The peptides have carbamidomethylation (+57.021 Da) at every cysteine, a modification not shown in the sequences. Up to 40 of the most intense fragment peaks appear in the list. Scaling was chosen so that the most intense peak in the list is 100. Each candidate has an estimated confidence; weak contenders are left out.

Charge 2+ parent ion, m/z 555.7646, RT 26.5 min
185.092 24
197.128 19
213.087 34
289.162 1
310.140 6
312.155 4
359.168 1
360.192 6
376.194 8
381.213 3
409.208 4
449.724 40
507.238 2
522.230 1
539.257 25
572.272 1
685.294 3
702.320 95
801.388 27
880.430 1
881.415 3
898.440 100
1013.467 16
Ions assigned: {"a2": 185.092, "PV internal": 197.128, "b2": 213.087, "y2": 289.162, "b3": 310.140, "DPV internal": 312.155, "y3-NH3": 359.168, "PVY internal": 360.192, "y3": 376.194, "a4": 381.213, "b4": 409.208, "y7++": 449.724, "y8++": 507.238, "y4-NH3": 522.230, "y4": 539.257, "b5": 572.272, "y5-NH3": 685.294, "y5": 702.320, "y6": 801.388, "y7-H2O": 880.430, "y7-NH3": 881.415, "y7": 898.440, "y8": 1013.467}
Peptide matches:
* PDPVYYSNR: very strong
Mods: none
Calculated mass: 1109.5142 Da
Mass error: +0.4 ppm
Share of listed intensity explained: 100%
Cleavages seen: 7 of 8
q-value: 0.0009
Source protein: Mitochondrial import receptor subunit-like protein (CTHT_0062880, G0SE88)
Location: 162-170
Protein's organism: Chaetomium thermophilum

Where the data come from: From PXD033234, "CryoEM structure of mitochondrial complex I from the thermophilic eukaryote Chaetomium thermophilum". The sample derives from Thermochaetoides thermophila. Sample details: material: purified mitochondrial complex I. Cleavage enzyme: trypsin. Fragmentation was carried out by HCD, with Orbitrap Fusion Lumos as the instrument.